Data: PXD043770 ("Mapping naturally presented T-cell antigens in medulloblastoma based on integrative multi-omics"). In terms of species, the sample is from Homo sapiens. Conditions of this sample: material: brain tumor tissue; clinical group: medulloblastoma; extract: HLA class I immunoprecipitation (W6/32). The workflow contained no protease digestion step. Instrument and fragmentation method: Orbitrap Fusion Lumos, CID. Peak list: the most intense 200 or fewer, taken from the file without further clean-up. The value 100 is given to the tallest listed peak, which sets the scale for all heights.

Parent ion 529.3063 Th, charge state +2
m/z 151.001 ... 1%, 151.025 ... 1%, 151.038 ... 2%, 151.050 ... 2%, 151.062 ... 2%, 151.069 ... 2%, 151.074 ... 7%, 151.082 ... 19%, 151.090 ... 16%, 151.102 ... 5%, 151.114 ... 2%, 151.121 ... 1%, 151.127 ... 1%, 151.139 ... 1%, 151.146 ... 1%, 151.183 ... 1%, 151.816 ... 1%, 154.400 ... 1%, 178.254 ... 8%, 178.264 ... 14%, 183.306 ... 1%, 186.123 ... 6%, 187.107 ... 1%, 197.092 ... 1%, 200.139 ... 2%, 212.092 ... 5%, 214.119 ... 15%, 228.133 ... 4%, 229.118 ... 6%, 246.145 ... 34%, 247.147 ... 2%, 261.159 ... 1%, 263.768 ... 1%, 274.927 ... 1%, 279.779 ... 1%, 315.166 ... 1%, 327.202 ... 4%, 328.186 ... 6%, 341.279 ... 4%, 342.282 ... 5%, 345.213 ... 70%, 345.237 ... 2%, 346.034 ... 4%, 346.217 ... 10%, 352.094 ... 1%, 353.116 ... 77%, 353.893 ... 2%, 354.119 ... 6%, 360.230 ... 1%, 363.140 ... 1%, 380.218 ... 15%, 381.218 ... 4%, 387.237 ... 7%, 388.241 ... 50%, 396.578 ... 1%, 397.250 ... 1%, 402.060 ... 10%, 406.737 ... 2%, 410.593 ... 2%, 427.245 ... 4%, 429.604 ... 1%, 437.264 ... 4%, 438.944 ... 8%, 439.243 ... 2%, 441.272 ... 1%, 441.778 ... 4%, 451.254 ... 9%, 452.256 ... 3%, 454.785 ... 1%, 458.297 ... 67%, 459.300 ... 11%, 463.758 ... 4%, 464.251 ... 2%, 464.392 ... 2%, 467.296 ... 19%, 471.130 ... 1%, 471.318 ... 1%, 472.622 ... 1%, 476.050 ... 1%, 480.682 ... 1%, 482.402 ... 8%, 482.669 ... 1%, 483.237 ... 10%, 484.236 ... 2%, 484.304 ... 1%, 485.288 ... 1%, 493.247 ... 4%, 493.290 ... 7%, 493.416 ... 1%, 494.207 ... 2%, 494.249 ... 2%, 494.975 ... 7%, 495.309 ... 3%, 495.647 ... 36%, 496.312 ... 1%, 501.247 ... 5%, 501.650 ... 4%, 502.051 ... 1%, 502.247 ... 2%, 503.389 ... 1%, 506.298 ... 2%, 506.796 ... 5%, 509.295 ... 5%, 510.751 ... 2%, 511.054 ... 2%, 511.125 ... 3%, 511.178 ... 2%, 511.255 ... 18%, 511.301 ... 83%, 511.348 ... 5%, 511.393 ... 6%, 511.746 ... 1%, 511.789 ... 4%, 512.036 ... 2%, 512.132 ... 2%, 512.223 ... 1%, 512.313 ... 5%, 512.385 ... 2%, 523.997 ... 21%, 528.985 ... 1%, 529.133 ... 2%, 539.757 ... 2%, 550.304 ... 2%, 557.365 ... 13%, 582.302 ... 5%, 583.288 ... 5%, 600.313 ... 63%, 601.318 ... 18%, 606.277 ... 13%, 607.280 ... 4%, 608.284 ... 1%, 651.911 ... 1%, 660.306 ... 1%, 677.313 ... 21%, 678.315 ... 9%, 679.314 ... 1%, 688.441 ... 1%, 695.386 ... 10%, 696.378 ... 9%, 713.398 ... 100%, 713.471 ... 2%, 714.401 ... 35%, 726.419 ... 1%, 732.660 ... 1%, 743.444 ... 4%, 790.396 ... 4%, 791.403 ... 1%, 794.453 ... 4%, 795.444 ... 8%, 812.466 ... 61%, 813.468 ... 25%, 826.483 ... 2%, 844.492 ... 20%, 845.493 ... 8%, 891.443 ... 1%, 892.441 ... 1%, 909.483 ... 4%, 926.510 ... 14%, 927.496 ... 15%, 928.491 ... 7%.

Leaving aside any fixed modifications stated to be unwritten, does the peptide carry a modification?
The answer is no.

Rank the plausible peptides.
NVTWVIVNL
How sure: 99%
Could also be: none found

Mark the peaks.
a2 at 186.123, b2-NH3 at 197.092, b2 at 214.119, y2-H2O at 228.133, y2-NH3 at 229.118, y2 at 246.145, y2 13C at 247.147, b3 at 315.166, y3-H2O at 327.202, y3-NH3 at 328.186, y3 at 345.213, y3 13C at 346.217, y4-NH3 at 441.272, y4 at 458.297, y4 13C at 459.300, b4-H2O at 483.237, b4-H2O 13C at 484.236, b4 at 501.247, b4 13C at 502.247, y5 at 557.365, b5-H2O at 582.302, b5-NH3 at 583.288, b5 at 600.313, b5 13C at 601.318, b6-H2O at 695.386, b6-NH3 at 696.378, b6 at 713.398, b6 13C at 714.401, y6-NH3 at 726.419, y6 at 743.444, b7-H2O at 794.453, b7-NH3 at 795.444, b7 at 812.466, b7 13C at 813.468, y7-H2O at 826.483, y7 at 844.492, y7 13C at 845.493, b8-NH3 at 909.483, b8 at 926.510

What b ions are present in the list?
b2, b3, b4, b5, b6, b7 and b8.

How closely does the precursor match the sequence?
From the calculated m/z, 529.3057, an error of +1.2 ppm follows.

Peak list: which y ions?
y2, y3, y4, y5, y6 and y7.